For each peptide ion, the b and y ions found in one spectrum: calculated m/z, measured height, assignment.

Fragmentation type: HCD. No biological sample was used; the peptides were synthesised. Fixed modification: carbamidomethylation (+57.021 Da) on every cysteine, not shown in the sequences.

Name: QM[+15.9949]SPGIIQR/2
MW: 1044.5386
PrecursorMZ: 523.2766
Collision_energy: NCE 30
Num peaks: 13
175.119 23 y1
276.101 15 b2
303.178 26 y2
342.214 71 y6²⁺
363.133 2 b3
385.730 12 y7²⁺
416.262 52 y3
529.346 10 y4
586.367 32 y5
683.420 100 y6
770.452 91 y7
871.434 2 b8
917.487 7 y8

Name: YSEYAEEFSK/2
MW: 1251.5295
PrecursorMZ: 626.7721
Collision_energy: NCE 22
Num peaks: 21
147.113 7 y1
234.145 14 y2
251.103 66 b2
355.671 2 y6²⁺
380.145 33 b3
381.213 15 y3
437.203 2 y7²⁺
501.724 7 y8²⁺
510.256 20 y4
543.209 15 b4
545.240 7 y9²⁺
614.246 6 b5
639.298 36 y5
710.336 73 y6
743.288 4 b6
872.331 3 b7
873.399 91 y7
1002.441 100 y8
1019.399 3 b8
1089.474 61 y9
1106.431 3 b9

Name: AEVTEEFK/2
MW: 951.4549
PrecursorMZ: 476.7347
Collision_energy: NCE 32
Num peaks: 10
147.113 26 y1
201.087 100 b2
294.181 49 y2
300.155 5 b3
327.161 5 y5²⁺
423.224 15 y3
552.266 20 y4
653.314 72 y5
752.383 85 y6
881.425 7 y7

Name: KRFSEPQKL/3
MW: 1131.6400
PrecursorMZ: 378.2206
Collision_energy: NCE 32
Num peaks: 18
132.102 46 y1
194.631 2 y3²⁺
216.640 6 b3²⁺
243.158 44 y4²⁺
260.156 6 b4²⁺
260.197 100 y2
285.203 12 b2
324.677 10 b5²⁺
373.203 38 b6²⁺
388.255 22 y3
432.272 4 b3
437.233 10 b7²⁺
485.308 60 y4
501.280 18 b8²⁺
519.304 26 b4
648.346 100 b5
745.399 18 b6
873.458 18 b7

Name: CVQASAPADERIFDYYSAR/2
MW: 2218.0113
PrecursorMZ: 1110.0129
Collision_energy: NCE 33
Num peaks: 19
175.119 18 y1
260.106 9 b2
333.188 2 y3
388.165 17 b3
459.202 8 b4
496.251 2 y4
546.234 2 b5
595.801 9 y9²⁺
659.315 90 y5
660.323 100 y10²⁺
801.881 9 y13²⁺
837.400 3 y14²⁺
880.916 2 y15²⁺
900.388 3 b9
916.434 2 y16²⁺
921.410 4 y7
1034.494 3 y8
1319.638 15 y10
1560.711 26 b14

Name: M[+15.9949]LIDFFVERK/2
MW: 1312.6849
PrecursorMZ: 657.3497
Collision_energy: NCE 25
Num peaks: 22
147.113 6 y1
261.127 50 b2
303.214 21 y2
374.211 68 b3
413.235 3 y6²⁺
432.257 13 y3
470.748 2 y7²⁺
489.238 36 b4
527.290 23 y8²⁺
531.325 15 y4
583.832 5 y9²⁺
584.297 7 b9²⁺
636.306 7 b5
678.393 34 y5
783.375 4 b6
825.462 54 y6
882.443 3 b7
940.489 100 y7
1011.486 4 b8
1053.573 65 y8
1166.657 6 y9
1167.587 3 b9

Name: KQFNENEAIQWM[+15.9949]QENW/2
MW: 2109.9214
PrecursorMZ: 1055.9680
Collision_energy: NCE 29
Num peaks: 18
205.097 19 y1
257.161 5 b2
319.140 33 y2
404.229 10 b3
448.183 7 y3
576.241 19 y4
647.315 15 b5
723.277 23 y5
761.358 8 b6
768.351 9 b12²⁺
832.380 10 b13²⁺
890.400 28 b7
896.902 9 b14²⁺
909.356 24 y6
961.437 38 b8
1074.521 100 b9
1202.580 57 b10
1388.659 19 b11

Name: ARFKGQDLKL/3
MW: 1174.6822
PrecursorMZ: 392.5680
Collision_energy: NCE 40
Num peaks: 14
132.102 53 y1
228.146 90 b2
244.658 1 y4²⁺
260.197 38 y2
280.669 12 b5²⁺
344.698 12 b6²⁺
373.281 3 y3
375.214 47 b3
402.212 22 b7²⁺
503.309 35 b4
560.330 25 b5
688.389 25 b6
803.416 100 b7
916.500 3 b8

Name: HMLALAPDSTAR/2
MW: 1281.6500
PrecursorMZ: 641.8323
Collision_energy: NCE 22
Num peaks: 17
175.119 2 y1
269.107 87 b2
382.191 25 b3
425.218 2 b8²⁺
434.236 11 y4
453.228 28 b4
566.312 32 b5
573.303 6 y11²⁺
637.349 40 b6
646.315 48 y6
717.353 46 y7
830.437 30 y8
849.429 7 b8
901.474 43 y9
1014.558 100 y10
1108.546 1 b11
1145.598 19 y11